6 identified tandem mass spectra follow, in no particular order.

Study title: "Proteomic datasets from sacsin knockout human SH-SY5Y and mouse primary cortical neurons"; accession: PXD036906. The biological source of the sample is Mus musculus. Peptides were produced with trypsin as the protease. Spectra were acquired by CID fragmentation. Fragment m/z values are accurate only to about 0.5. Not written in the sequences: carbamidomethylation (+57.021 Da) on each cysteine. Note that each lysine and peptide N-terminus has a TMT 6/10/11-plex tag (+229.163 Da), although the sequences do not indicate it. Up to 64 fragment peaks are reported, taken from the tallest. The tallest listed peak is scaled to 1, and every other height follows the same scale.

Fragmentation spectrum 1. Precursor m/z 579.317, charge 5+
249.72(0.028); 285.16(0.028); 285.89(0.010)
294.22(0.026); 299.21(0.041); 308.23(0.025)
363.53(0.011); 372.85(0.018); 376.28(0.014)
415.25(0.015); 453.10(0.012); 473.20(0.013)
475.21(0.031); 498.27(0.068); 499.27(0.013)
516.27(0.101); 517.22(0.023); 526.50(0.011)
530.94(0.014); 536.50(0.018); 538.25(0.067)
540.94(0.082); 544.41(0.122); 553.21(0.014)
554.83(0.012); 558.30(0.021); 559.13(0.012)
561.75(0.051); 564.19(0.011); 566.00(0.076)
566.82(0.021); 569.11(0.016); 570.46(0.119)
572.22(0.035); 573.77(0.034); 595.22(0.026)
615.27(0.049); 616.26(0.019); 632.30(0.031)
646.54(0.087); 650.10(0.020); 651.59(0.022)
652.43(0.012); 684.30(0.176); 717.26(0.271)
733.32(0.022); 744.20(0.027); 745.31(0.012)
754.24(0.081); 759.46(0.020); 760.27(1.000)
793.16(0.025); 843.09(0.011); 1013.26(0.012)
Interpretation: GQTVEVLERPHDKPDWCLVR - 90%
Mods: only the fixed ones
Peaks accounted for:
733.32 y_5
646.54 y_13+++
684.30 y_14+++
717.26 y_15+++
760.27 y_16+++
793.16 y_17+++
516.27 b_3
615.27 b_4
744.20 b_5
754.24 y_16-H2O+++
498.27 b_3-H2O
499.27 b_3-H2O isotope
517.22 b_3 isotope
616.26 b_4 isotope
745.31 b_5 isotope

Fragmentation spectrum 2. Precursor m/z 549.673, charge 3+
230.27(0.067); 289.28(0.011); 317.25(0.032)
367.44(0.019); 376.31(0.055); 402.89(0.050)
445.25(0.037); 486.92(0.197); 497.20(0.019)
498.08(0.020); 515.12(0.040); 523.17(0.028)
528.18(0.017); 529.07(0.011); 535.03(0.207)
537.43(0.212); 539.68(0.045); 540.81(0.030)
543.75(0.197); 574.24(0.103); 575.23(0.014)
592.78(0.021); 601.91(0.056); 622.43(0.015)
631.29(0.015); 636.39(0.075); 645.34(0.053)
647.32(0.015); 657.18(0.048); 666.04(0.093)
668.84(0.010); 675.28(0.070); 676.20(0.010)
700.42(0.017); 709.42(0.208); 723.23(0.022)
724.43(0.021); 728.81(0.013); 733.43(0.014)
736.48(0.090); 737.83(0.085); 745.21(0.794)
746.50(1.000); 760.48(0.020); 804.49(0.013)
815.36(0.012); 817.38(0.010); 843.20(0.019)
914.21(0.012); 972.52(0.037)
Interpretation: SQETPAAKK - 99%
Mods: only the fixed ones
Peaks accounted for:
376.31 y_1
402.89 y_3++
972.52 y_5
486.92 y_5++
537.43 y_6++
601.91 y_7++
666.04 y_8++
317.25 b_1
445.25 b_2
574.24 b_3
675.28 b_4
636.39 b_8++
543.75 precursor-H2O+++
575.23 b_3 isotope
676.20 b_4 isotope

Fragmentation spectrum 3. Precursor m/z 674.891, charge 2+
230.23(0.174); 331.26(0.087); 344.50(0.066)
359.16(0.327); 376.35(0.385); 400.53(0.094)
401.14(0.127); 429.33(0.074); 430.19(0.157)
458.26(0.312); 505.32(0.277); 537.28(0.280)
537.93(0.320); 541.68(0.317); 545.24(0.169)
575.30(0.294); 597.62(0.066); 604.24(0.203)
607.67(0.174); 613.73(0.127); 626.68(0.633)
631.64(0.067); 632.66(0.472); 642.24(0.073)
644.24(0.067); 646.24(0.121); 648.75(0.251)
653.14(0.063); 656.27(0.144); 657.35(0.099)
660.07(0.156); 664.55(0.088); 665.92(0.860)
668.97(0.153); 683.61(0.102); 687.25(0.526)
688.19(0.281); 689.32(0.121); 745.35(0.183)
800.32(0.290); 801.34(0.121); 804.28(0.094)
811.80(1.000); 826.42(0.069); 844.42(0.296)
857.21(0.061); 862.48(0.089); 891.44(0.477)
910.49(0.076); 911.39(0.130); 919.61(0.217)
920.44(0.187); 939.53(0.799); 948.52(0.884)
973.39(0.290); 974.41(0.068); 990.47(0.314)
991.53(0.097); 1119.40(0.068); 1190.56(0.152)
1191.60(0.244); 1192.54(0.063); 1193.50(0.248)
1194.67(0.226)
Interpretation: EVSEAVEK - 98%
Mods: only the fixed ones
Peaks accounted for:
376.35 y_1
505.32 y_2
604.24 y_3
804.28 y_5
891.44 y_6
990.47 y_7
359.16 b_1
458.26 b_2
545.24 b_3
745.35 b_5
844.42 b_6
973.39 b_7
656.27 b_4-H2O
826.42 b_6-H2O
331.26 a_1
430.19 a_2
665.92 precursor-H2O++
974.41 b_7 isotope
991.53 y_7 isotope

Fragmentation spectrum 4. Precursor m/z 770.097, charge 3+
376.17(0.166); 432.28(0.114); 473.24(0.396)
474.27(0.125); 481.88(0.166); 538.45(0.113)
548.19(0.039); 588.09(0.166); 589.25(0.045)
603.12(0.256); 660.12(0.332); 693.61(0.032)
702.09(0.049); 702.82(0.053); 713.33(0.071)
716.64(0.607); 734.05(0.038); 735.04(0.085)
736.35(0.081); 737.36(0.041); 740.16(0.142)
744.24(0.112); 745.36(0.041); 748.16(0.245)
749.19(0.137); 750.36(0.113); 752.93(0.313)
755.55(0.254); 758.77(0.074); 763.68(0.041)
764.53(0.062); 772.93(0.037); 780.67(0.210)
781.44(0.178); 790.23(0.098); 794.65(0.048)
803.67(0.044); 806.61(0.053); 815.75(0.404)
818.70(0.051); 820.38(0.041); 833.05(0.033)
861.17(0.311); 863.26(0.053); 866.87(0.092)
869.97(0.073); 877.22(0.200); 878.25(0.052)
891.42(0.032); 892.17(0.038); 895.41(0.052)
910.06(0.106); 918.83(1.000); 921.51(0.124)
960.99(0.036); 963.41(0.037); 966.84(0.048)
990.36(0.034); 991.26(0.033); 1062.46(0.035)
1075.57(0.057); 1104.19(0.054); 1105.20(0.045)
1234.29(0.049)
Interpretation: AHLLAQVIENLECDPK - 99%
Mods: only the fixed ones
Peaks accounted for:
376.17 y_1
473.24 y_2
588.09 y_3
748.16 y_4
877.22 y_5
990.36 y_6
863.26 b_6
432.28 b_6++
481.88 b_7++
1075.57 b_8
538.45 b_8++
603.12 b_9++
660.12 b_10++
716.64 b_11++
780.67 b_12++
861.17 b_13++
918.83 b_14++
966.84 b_15++
474.27 y_2 isotope
589.25 y_3 isotope
749.19 y_4 isotope
878.25 y_5 isotope

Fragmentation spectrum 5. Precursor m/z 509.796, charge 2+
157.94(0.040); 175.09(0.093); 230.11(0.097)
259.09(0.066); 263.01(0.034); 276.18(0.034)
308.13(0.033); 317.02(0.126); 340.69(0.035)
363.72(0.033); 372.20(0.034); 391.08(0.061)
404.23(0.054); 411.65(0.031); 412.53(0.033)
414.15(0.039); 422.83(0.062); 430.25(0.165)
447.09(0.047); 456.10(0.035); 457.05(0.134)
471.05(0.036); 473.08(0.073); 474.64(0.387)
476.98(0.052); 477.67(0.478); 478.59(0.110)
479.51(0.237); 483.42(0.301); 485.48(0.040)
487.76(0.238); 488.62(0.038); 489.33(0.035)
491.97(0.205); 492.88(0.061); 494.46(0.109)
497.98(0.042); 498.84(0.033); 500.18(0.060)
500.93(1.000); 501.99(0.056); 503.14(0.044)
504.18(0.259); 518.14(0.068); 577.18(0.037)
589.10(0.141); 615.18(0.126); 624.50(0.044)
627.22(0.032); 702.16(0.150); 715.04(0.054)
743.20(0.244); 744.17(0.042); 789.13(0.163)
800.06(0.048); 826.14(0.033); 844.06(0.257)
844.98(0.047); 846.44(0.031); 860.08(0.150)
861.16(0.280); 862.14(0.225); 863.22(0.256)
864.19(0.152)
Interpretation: SLANQTR - 99%
Mods: only the fixed ones
Peaks accounted for:
175.09 y_1
518.14 y_4
589.10 y_5
702.16 y_6
317.02 b_1
615.18 b_4
743.20 b_5
157.94 y_1-NH3
473.08 a_3
500.93 precursor-H2O++
744.17 b_5 isotope

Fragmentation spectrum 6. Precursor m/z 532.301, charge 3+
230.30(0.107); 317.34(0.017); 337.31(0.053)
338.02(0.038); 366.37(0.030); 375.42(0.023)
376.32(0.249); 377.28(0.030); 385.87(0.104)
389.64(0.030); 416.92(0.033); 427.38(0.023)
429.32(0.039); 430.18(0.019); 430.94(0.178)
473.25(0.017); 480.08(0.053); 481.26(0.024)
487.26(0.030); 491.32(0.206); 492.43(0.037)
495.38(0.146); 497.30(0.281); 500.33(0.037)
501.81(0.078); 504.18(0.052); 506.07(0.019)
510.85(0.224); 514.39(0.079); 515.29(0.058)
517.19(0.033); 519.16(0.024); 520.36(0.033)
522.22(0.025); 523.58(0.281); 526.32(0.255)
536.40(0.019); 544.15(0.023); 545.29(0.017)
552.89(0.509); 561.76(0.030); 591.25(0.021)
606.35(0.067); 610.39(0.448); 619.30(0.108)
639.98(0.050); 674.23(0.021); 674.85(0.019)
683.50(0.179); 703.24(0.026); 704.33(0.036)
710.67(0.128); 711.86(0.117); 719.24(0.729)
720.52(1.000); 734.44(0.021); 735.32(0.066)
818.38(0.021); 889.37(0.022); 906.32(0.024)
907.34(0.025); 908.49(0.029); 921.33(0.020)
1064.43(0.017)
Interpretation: SKGEEDDK - 99%
Mods: only the fixed ones
Peaks accounted for:
376.32 y_1
491.32 y_2
606.35 y_3
735.32 y_4
921.33 y_6
639.98 y_7++
430.94 b_4++
495.38 b_5++
552.89 b_6++
610.39 b_7++
526.32 precursor-H2O+++
377.28 y_1 isotope
492.43 y_2 isotope